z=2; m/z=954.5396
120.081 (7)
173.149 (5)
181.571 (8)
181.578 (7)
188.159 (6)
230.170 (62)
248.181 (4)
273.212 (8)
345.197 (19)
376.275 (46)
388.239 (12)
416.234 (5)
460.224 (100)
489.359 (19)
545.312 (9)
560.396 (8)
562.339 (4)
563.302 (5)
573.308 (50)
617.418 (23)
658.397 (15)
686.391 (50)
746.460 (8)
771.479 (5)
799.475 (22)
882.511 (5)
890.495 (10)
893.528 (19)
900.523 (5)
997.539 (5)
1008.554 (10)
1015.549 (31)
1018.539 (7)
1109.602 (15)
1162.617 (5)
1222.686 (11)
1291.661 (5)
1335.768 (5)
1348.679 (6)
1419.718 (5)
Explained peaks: [(376.28, "y1 +K[+229.1629]"), (489.36, "y2 +L"), (560.40, "y3 +A"), (617.42, "y4 +G"), (746.46, "y5 +E"), (893.53, "y6 +F"), (1008.55, "y7 +D"), (1109.60, "y8 +T"), (1222.69, "y9 +L"), (1335.77, "y10 +L"), (345.20, "b1 +[+229.1629]-D"), (460.22, "b2 +D"), (573.31, "b3 +L"), (686.39, "b4 +L"), (799.48, "b5 +L"), (900.52, "b6 +T"), (1015.55, "b7 +D"), (1162.62, "b8 +F"), (1291.66, "b9 +E"), (1348.68, "b10 +G"), (1419.72, "b11 +A"), (882.51, "b6-H2O"), (997.54, "b7-H2O"), (545.31, "a3"), (658.40, "a4"), (771.48, "a5"), (120.08, "imm. F"), (230.17, "tag ion")]
Putative peptide: [+229.1629]-DDLLLTDFEGALK[+229.1629]
Confidence: 0.99
PTMs: a TMT 6/10/11-plex tag on the N-terminus and a TMT 6/10/11-plex tag on K13
Formula: C81[13C]8H144N16[15N]2O27
Calculated mass: 1907.0657 Da
Organism: Mus musculus

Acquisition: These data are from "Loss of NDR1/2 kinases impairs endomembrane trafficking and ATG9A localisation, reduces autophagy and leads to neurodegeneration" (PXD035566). Source species: Mus musculus. Conditions of this sample: strain: C57BL/6J background; material: hippocampus; time: postnatal day 20; extract: total proteome (phospho-enrichment flow-through), high-pH reversed-phase fraction; tmt mix: 5 control and 5 Ndr1/2 double knockout hippocampi; fraction: high-pH fraction 4. Proteolysis was carried out with trypsin. The instrument was Orbitrap Eclipse, and the fragmentation method was HCD.